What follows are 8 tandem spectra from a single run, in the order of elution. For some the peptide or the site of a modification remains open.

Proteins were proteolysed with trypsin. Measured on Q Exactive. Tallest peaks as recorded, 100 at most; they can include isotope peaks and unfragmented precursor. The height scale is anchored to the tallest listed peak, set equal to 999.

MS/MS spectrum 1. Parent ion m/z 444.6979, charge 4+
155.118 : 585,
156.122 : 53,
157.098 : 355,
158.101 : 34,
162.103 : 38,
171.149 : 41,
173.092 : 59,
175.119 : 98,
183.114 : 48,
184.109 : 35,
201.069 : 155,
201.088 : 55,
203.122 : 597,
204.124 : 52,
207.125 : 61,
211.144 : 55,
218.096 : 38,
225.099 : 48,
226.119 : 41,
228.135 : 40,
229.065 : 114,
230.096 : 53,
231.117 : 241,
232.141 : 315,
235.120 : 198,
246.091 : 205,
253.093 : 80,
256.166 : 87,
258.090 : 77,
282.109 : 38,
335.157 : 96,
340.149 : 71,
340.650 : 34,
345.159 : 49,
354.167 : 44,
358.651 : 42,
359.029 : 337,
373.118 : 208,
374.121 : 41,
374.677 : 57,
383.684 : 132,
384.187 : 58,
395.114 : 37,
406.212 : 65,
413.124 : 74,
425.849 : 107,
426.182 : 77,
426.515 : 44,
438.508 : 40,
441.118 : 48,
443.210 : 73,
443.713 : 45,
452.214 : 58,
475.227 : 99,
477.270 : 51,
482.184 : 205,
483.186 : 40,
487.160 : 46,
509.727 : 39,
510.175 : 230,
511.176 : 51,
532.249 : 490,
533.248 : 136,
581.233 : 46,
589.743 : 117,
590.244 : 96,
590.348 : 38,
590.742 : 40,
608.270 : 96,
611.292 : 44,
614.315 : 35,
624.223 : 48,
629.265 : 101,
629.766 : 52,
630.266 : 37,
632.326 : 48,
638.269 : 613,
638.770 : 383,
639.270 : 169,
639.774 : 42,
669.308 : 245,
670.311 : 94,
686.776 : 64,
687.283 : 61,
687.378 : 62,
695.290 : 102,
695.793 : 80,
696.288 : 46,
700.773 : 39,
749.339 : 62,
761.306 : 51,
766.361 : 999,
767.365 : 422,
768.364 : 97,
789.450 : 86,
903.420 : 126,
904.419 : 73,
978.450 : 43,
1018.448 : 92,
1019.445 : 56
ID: GVVMNPC[Carbamidomethyl]DHPHGGGEGR
Chance of being right: 99%
Alternatives: none
Molecular formula: C71H110N26O24S2
Precursor mass error: -0.2 ppm
Measured neutral mass: 1774.762 Da
Order taken from the database: G1-V2, G13-E15
Peak assignments: y_1 at 175.119 | y_2 at 232.141 | y_5 at 475.227 | y_6 at 532.249 | y_7 at 669.308 | y_7 2+ at 335.157 | y_8 at 766.361 | y_8 2+ at 383.684 | y_9 at 903.420 | y_9 2+ at 452.214 | y_10 at 1018.448 | y_10 2+ at 509.727 | y_11 2+ at 589.743 | y_12 2+ at 638.269 | y_12 3+ at 425.849 | y_13 2+ at 695.290 | b_2 at 157.098 | b_3 at 256.166 | y_8-NH3 at 749.339 | y_8-H2O 2+ at 374.677 | y_11-NH3 2+ at 581.233 | y_12-H2O 2+ at 629.265 | y_13-NH3 2+ at 686.776 | internal VM-CO at 203.122 | internal HP-CO at 207.125 | internal MN-CO at 218.096 | internal DH-CO at 225.099 | internal PC[Carbamidomethyl]-CO at 230.096 | internal VM at 231.117 | internal HP at 235.120 | internal MN at 246.091 | internal DH at 253.093 | internal PC[Carbamidomethyl] at 258.090 | internal VMN at 345.159 | internal PC[Carbamidomethyl]D at 373.118 | internal C[Carbamidomethyl]DH at 413.124 | internal NPC[Carbamidomethyl]D at 487.160 | internal PC[Carbamidomethyl]DH at 510.175 | b_2 M+1 at 158.101 | internal VM-CO M+1 at 204.124 | internal PC[Carbamidomethyl]D M+1 at 374.121 | y_8 2+ M+1 at 384.187 | y_12 3+ M+1 at 426.182 | y_12 3+ M+2 at 426.515 | internal PC[Carbamidomethyl]DH M+1 at 511.176 | y_6 M+1 at 533.248 | y_11 2+ M+1 at 590.244 | y_11 2+ M+2 at 590.742 | y_12-H2O 2+ M+1 at 629.766 | y_12-H2O 2+ M+2 at 630.266 | y_12 2+ M+1 at 638.770 | y_12 2+ M+2 at 639.270 | y_12 2+ M+3 at 639.774 | y_7 M+1 at 670.311 | y_13-NH3 2+ M+1 at 687.283 | y_13 2+ M+1 at 695.793 | y_8 M+1 at 767.365 | y_8 M+2 at 768.364 | y_9 M+1 at 904.419 | y_10 M+1 at 1019.445

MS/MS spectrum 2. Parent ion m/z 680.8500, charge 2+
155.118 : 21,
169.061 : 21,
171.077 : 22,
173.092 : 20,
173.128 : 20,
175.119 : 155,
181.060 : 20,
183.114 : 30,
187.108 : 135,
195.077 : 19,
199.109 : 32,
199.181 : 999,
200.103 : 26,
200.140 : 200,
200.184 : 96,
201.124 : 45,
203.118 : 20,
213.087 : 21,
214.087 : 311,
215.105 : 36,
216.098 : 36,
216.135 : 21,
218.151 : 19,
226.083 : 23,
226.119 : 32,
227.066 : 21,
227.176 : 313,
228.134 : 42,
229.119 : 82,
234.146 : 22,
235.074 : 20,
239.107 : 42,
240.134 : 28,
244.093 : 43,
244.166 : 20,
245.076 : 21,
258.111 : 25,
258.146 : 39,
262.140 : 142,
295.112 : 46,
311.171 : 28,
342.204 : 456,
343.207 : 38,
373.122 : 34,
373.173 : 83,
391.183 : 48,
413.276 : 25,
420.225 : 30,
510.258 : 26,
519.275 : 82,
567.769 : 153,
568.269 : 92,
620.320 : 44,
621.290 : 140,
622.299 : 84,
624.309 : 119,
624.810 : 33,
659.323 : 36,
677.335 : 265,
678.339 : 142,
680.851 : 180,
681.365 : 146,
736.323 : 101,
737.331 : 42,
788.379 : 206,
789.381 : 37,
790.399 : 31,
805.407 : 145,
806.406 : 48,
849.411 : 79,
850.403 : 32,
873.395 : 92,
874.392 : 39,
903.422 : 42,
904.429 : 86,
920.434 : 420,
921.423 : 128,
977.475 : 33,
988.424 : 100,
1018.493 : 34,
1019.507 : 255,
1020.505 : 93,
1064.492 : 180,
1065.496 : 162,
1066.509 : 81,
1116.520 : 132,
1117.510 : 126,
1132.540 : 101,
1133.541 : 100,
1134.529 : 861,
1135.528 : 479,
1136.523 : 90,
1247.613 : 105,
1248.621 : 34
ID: IIDVDQGTKEDK
Chance of being right: 99%
Alternatives: none
Molecular formula: C57H97N15O23
Precursor mass error: -2.0 ppm
Measured neutral mass: 1359.685 Da
Order taken from the database: Q6-G7, D11-K12
Peak assignments: y_2 at 262.140 | y_3 at 391.183 | y_4 at 519.275 | y_5 at 620.320 | y_7 at 805.407 | y_8 at 920.434 | y_9 at 1019.507 | y_9 2+ at 510.258 | y_10 at 1134.529 | y_10 2+ at 567.769 | y_11 at 1247.613 | y_11 2+ at 624.309 | b_2 at 227.176 | b_3 at 342.204 | y_3-H2O at 373.173 | y_7-NH3 at 788.379 | y_10-H2O at 1116.520 | a_2 at 199.181 | parent 2+ at 680.851 | internal DV-CO at 187.108 | internal ID-CO at 201.124 | internal DV at 215.105 | internal DQ-CO at 216.098 | internal ED-H2O at 227.066 | internal ID at 229.119 | internal KE-H2O at 240.134 | internal DQ at 244.093 | internal ED at 245.076 | internal KE at 258.146 | a_2 M+1 at 200.184 | b_3 M+1 at 343.207 | y_10 2+ M+1 at 568.269 | y_11 2+ M+1 at 624.810 | y_7-NH3 M+1 at 789.381 | y_7 M+1 at 806.406 | y_9 M+1 at 1020.505 | y_10 M+1 at 1135.528 | y_10 M+2 at 1136.523 | y_11 M+1 at 1248.621

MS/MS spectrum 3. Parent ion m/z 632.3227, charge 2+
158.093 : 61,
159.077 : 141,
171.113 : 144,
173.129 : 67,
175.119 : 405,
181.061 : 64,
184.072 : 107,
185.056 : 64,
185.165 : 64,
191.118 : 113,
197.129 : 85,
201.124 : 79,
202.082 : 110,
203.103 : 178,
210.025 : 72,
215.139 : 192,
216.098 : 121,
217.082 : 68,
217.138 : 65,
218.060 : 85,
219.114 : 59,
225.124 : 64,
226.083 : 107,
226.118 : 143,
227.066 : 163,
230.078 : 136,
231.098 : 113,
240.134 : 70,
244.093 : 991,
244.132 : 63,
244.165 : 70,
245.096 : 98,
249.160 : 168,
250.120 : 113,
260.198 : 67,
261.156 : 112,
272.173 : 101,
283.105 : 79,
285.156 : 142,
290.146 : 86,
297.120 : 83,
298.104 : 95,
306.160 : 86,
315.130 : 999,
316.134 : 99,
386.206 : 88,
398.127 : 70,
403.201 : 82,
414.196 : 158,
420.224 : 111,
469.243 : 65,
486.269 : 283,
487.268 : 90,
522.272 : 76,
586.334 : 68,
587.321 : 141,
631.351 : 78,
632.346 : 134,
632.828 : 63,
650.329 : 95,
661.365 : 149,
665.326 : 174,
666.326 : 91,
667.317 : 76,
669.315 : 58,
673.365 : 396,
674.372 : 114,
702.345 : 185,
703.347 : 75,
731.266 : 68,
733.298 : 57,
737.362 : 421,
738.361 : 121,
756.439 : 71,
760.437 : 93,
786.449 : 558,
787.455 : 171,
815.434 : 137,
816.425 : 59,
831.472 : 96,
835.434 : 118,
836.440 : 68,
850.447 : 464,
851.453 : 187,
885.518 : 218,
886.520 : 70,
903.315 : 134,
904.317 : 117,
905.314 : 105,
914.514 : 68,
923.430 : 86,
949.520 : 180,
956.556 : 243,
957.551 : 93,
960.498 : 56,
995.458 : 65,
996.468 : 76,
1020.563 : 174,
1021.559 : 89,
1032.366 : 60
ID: DQAVLSQTM[Oxidation]VR
Chance of being right: 99%
Alternatives: none
Molecular formula: C51H90N16O19S
Precursor mass error: +1.6 ppm
Measured neutral mass: 1262.631 Da
Order taken from the database: D1-Q2, T8-V10
Peak assignments: y_1 at 175.119 | y_4 at 522.272 | y_5 at 650.329 | y_6 at 737.362 | y_7 at 850.447 | y_8 at 949.520 | b_2 at 244.093 | b_3 at 315.130 | b_4 at 414.196 | y_1-NH3 at 158.093 | y_5-CH4SO at 586.334 | y_6-CH4SO at 673.365 | y_7-CH4SO at 786.449 | y_8-CH4SO at 885.518 | y_9-CH4SO at 956.556 | b_2-H2O at 226.083 | b_2-NH3 at 227.066 | b_3-H2O at 297.120 | b_3-NH3 at 298.104 | a_2 at 216.098 | a_4 at 386.206 | b_2 M+1 at 245.096 | b_3 M+1 at 316.134 | y_6-CH4SO M+1 at 674.372 | y_6 M+1 at 738.361 | y_7-CH4SO M+1 at 787.455 | y_7 M+1 at 851.453 | y_8-CH4SO M+1 at 886.520 | y_9-CH4SO M+1 at 957.551

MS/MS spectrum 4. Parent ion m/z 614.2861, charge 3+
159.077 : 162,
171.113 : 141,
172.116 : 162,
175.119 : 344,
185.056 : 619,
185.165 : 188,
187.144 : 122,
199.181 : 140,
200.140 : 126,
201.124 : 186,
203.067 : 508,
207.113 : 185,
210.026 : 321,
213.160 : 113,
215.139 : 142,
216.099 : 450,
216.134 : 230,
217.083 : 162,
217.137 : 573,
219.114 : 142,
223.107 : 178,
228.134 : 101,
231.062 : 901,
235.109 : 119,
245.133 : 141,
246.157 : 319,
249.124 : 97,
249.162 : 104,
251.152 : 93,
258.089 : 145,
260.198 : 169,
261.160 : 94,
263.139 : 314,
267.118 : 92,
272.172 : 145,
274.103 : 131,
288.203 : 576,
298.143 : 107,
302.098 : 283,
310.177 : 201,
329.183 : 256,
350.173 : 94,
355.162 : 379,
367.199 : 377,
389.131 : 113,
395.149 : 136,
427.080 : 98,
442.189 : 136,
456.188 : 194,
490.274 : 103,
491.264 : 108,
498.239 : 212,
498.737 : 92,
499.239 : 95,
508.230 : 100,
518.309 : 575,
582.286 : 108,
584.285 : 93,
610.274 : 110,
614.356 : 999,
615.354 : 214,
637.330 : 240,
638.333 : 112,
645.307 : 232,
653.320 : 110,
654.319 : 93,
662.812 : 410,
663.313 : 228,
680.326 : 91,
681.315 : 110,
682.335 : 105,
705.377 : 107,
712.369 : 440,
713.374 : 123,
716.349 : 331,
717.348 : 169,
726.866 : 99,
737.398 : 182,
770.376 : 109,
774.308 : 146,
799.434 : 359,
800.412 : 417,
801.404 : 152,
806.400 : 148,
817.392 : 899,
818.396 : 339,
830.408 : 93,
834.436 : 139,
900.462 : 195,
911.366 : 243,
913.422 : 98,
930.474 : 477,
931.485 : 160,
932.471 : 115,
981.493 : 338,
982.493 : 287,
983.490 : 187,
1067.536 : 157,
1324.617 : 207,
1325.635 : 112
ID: DDASKPC[Carbamidomethyl]HLTAFMGYK
Chance of being right: 99%
Alternatives: none
Molecular formula: C80H121N21O25S2
Precursor mass error: +4.4 ppm
Measured neutral mass: 1839.836 Da
Order taken from the database: P6-C7, Y15-K16
Peak assignments: y_2 at 310.177 | y_3 at 367.199 | y_4 at 498.239 | y_5 at 645.307 | y_6 at 716.349 | y_7 at 817.392 | y_8 at 930.474 | y_9 at 1067.536 | y_11 at 1324.617 | y_11 2+ at 662.812 | y_12 2+ at 726.866 | y_13 2+ at 770.376 | b_2 at 231.062 | b_3 at 302.098 | b_4 at 389.131 | b_7 at 774.308 | b_8 at 911.366 | b_8 2+ at 456.188 | y_3-NH3 at 350.173 | a_2 at 203.067 | a_3 at 274.103 | internal PC[Carbamidomethyl]H at 395.149 | y_4 M+1 at 499.239 | y_11 2+ M+1 at 663.313 | y_6 M+1 at 717.348 | y_7 M+1 at 818.396 | y_8 M+1 at 931.485

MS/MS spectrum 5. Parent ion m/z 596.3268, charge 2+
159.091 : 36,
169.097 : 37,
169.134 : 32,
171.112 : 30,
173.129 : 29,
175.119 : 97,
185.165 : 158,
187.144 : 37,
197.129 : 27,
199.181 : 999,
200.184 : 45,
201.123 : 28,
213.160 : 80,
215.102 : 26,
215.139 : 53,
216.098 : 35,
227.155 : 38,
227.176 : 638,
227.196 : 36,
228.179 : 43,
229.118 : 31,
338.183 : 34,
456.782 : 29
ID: no reliable match
Measured neutral mass: 1190.639 Da

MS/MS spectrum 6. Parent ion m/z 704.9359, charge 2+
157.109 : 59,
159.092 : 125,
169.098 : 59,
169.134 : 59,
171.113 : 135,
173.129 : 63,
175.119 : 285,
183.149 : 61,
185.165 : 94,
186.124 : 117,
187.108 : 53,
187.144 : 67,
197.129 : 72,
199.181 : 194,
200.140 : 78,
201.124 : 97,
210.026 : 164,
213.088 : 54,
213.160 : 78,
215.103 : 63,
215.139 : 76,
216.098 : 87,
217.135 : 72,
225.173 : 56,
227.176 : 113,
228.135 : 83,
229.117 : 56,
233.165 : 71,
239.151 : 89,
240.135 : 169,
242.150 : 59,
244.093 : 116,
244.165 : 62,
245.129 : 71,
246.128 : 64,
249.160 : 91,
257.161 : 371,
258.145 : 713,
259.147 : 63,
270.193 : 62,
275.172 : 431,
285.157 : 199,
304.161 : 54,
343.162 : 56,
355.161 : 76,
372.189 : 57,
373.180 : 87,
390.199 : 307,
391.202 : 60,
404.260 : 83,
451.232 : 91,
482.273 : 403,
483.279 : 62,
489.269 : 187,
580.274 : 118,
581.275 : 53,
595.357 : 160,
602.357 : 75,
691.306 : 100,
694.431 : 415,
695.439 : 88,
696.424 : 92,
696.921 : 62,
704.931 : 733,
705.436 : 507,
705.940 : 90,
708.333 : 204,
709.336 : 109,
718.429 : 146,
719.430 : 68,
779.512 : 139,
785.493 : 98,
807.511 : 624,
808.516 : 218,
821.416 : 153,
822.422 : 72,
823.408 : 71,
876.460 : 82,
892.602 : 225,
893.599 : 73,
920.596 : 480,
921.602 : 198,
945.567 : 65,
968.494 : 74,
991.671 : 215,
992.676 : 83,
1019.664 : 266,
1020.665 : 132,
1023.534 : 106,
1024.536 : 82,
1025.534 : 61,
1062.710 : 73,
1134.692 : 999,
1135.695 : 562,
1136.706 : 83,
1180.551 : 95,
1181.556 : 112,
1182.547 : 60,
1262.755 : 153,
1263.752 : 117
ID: RLPDLVLIVDQK
Chance of being right: 99%
Alternatives: none
Molecular formula: C64H113N17O18
Precursor mass error: +8.7 ppm
Measured neutral mass: 1407.857 Da
Order taken from the database: R1-L2, P3-D4
Peak assignments: y_2 at 275.172 | y_3 at 390.199 | y_4 at 489.269 | y_5 at 602.357 | b_2 at 270.193 | b_4 at 482.273 | b_5 at 595.357 | b_6 at 694.431 | b_7 at 807.511 | b_7 2+ at 404.260 | b_8 at 920.596 | b_9 at 1019.664 | b_10 at 1134.692 | b_11 at 1262.755 | y_2-H2O at 257.161 | y_2-NH3 at 258.145 | y_3-H2O at 372.189 | a_7 at 779.512 | a_8 at 892.602 | a_9 at 991.671 | parent-NH3 2+ at 696.424 | parent 2+ at 704.931 | internal LV-CO at 185.165 | internal VD-CO at 187.108 | internal LI-CO at 199.181 | internal DL-CO at 201.124 | internal PD at 213.088 | internal LV at 213.160 | internal VD at 215.103 | internal DQ-CO at 216.098 | internal LI at 227.176 | internal DL at 229.117 | internal DQ at 244.093 | internal VDQ at 343.162 | y_2-NH3 M+1 at 259.147 | y_3 M+1 at 391.202 | b_4 M+1 at 483.279 | b_6 M+1 at 695.439 | parent-NH3 2+ M+1 at 696.921 | parent 2+ M+1 at 705.436 | parent 2+ M+2 at 705.940 | b_7 M+1 at 808.516 | a_8 M+1 at 893.599 | b_8 M+1 at 921.602 | a_9 M+1 at 992.676 | b_9 M+1 at 1020.665 | b_10 M+1 at 1135.695 | b_10 M+2 at 1136.706 | b_11 M+1 at 1263.752

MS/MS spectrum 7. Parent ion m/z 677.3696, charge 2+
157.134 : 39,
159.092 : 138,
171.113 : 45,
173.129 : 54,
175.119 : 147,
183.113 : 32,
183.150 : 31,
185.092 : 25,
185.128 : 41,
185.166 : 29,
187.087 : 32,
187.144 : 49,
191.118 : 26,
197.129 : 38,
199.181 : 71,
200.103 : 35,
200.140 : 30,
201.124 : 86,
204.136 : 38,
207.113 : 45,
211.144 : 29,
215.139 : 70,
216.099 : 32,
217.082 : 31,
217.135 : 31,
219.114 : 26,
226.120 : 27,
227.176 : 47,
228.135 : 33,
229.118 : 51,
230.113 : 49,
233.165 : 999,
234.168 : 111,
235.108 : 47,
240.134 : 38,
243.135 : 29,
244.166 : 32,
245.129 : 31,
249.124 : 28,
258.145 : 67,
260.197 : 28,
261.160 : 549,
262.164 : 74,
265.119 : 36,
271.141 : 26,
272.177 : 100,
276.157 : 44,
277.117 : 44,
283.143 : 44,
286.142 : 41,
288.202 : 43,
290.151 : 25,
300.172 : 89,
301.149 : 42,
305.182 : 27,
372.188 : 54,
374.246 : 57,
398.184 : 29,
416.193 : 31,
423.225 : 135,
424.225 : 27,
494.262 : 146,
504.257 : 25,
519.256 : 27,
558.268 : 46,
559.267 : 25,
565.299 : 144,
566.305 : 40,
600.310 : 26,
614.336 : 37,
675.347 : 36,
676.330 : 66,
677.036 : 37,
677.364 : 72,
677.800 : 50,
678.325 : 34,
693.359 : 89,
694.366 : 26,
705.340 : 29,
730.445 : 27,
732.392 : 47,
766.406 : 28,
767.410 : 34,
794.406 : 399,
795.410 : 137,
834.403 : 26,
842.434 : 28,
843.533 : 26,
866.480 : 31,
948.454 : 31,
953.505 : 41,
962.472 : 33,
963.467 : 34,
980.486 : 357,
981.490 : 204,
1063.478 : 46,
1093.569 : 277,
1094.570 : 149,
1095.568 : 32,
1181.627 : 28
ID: not identified
Measured neutral mass: 1352.725 Da

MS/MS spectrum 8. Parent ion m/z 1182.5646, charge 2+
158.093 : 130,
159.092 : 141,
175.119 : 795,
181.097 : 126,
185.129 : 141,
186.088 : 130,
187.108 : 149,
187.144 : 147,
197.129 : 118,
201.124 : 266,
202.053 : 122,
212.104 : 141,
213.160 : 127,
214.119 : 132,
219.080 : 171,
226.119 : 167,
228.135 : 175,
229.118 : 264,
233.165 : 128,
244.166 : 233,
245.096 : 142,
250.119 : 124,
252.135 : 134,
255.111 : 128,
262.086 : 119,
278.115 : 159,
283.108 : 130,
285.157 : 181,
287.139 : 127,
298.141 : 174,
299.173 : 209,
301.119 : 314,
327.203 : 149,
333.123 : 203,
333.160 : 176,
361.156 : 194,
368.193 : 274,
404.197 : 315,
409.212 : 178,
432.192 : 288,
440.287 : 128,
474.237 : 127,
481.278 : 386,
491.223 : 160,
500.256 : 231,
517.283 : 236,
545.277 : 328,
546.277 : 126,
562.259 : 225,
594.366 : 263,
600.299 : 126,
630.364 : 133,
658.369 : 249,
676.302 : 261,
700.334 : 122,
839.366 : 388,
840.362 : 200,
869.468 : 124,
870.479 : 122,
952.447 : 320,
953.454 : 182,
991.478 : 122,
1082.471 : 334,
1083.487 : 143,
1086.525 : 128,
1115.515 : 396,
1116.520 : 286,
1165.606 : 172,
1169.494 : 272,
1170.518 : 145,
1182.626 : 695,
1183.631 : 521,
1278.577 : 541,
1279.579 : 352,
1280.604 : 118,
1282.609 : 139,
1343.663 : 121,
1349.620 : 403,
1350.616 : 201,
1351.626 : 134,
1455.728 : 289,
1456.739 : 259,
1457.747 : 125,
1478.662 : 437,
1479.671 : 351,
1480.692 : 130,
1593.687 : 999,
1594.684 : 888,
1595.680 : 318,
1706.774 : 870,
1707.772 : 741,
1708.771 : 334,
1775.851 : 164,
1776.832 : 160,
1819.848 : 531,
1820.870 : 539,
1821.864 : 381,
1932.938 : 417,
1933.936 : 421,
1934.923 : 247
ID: AM[Oxidation]GGVLLIDEAYYLYNASNDR
Chance of being right: 99%
Alternatives: none
Molecular formula: C104H158N26O35S
Precursor mass error: +1.8 ppm
Measured neutral mass: 2363.115 Da
Order taken from the database: A1-M2, S18-D20
Peak assignments: y_1 at 175.119 | y_4 at 491.223 | y_5 at 562.259 | y_6 at 676.302 | y_7 at 839.366 | y_8 at 952.447 | y_9 at 1115.515 | y_10 at 1278.577 | y_11 at 1349.620 | y_12 at 1478.662 | y_13 at 1593.687 | y_14 at 1706.774 | y_15 at 1819.848 | y_16 at 1932.938 | b_2 at 219.080 | b_4 at 333.123 | b_5 at 432.192 | b_6 at 545.277 | y_1-NH3 at 158.093 | b_3-CH4SO at 212.104 | b_5-CH4SO at 368.193 | b_6-CH4SO at 481.278 | b_7-CH4SO at 594.366 | a_5 at 404.197 | a_6 at 517.283 | internal GGV at 214.119 | internal M[Oxidation]GG at 262.086 | internal GGVL at 327.203 | internal M[Oxidation]GGV at 361.156 | b_6 M+1 at 546.277 | y_7 M+1 at 840.362 | y_8 M+1 at 953.454 | y_9 M+1 at 1116.520 | y_10 M+1 at 1279.579 | y_11 M+1 at 1350.616 | y_11 M+2 at 1351.626 | y_12 M+1 at 1479.671 | y_13 M+1 at 1594.684 | y_13 M+2 at 1595.680 | y_14 M+1 at 1707.772 | y_14 M+2 at 1708.771 | y_16 M+1 at 1933.936 | y_16 M+2 at 1934.923